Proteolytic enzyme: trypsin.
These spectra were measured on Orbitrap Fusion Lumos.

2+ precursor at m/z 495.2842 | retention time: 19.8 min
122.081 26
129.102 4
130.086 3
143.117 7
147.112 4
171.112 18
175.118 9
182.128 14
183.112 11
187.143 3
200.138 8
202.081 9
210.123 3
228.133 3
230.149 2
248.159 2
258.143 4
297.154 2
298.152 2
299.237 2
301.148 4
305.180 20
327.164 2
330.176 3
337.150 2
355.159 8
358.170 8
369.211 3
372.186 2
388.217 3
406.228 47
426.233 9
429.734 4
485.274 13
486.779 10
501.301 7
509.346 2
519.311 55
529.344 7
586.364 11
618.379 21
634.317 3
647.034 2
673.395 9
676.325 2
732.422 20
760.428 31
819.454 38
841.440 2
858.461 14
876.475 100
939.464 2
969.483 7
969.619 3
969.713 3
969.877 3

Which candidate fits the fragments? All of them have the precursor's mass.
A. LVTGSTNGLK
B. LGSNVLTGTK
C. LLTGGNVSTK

Option B: LGSNVLTGTK.

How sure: 99%
Annotation: y1-H2O = 129.102, y1-NH3 = 130.086, a2 = 143.117, y1 = 147.112, b2 = 171.112, int. SN = 202.081, a3 = 230.149, y2 = 248.159, b3 = 258.143, int. SNV = 301.148, y3 = 305.180, b4-NH3 = 355.159, int. GSNV = 358.170, b4 = 372.186, y4-H2O = 388.217, y4 = 406.228, y9-H2O++ = 429.734, y5-H2O = 501.301, y5 = 519.311, y6 = 618.379, y7 = 732.422, y8 = 819.454, y9-H2O = 858.461, y9 = 876.475